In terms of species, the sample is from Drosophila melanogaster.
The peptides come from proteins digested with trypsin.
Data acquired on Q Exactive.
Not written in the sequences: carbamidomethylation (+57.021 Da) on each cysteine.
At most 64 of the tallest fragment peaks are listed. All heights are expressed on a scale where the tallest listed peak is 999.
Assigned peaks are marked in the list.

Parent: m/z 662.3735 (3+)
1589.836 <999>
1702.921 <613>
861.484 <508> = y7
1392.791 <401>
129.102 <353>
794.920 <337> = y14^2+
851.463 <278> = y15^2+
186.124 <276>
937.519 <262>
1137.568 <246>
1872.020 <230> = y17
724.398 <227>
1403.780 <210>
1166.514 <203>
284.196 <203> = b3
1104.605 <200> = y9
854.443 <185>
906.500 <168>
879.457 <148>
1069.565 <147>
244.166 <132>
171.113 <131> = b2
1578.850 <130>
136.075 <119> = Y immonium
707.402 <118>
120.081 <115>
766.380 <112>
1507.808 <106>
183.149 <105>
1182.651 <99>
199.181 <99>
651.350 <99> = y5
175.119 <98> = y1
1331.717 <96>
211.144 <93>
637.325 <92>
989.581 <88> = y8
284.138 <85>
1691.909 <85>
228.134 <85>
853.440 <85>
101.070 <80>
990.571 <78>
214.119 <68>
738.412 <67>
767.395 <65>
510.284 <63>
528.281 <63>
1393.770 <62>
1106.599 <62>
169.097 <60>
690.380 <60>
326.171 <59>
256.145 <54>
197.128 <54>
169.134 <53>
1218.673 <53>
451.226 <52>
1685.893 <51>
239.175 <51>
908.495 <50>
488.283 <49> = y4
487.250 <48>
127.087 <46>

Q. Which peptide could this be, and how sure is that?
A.
1) IGIIGEANLDKPIYLAER	0.99
Probably co-isolated: NVDKAPVVQLADPLLYAQATYKPK/4 at m/z 661.37, with 214.12 [b2], 244.17 [y2], 528.28 [b5], 724.40 [b7], 906.50 [y8], 1069.57 [y9], 1182.65 [y10], 1392.79 [y12], 1507.81 [y13], 1578.85 [y14]